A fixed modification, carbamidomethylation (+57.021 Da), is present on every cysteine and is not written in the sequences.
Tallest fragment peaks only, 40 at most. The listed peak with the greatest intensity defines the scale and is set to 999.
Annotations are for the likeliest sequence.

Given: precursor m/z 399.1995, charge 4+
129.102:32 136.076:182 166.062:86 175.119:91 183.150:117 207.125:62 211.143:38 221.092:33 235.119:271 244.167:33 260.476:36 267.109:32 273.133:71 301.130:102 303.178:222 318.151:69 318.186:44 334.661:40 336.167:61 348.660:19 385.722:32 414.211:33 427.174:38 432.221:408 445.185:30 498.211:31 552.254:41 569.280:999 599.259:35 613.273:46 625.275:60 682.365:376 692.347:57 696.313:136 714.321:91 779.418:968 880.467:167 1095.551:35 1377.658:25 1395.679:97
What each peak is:
136.076	imm. Y
175.119	y1
183.150	int(PL-CO)
207.125	int(PH-CO)
211.143	int(PL)
221.092	int(YG)
235.119	int(PH)
260.476	y7+++
267.109	int(HE)
273.133	int(HY-CO)
301.130	int(HY)
303.178	y3
336.167	b3
348.660	b7-H2O++
414.211	y4-H2O
432.221	y4
445.185	int(HYGS)
552.254	y5-NH3
569.280	y5
613.273	int(PHYGSA)
625.275	b6-H2O
682.365	y6
696.313	b7-H2O
714.321	b7
779.418	y7
880.467	y8
1095.551	y11
1377.658	y13-H2O
1395.679	y13
Candidate peptides:
- TPHYGSATPLHEGAR (99%)
Elemental formula: C69H104N22O22
Backbone bonds with an ion: 10 of 14
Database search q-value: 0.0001
Species: Trichoplusia ni
Order not fixed by the main ion series: T1-P2, G5-A7, G13-A14

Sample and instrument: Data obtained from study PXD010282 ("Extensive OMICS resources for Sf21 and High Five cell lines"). The study's record names Spodoptera frugiperda and Trichoplusia ni. Sample conditions: strain: High Five; material: cells; extract: tryptic peptides, high pH reversed-phase prefractionated; method: MaxQuant Andromeda peak list, HCD FTMS. The peptides come from proteins digested with trypsin. Multiply charged fragments may be listed at their singly charged m/z, since the data were charge-deconvoluted.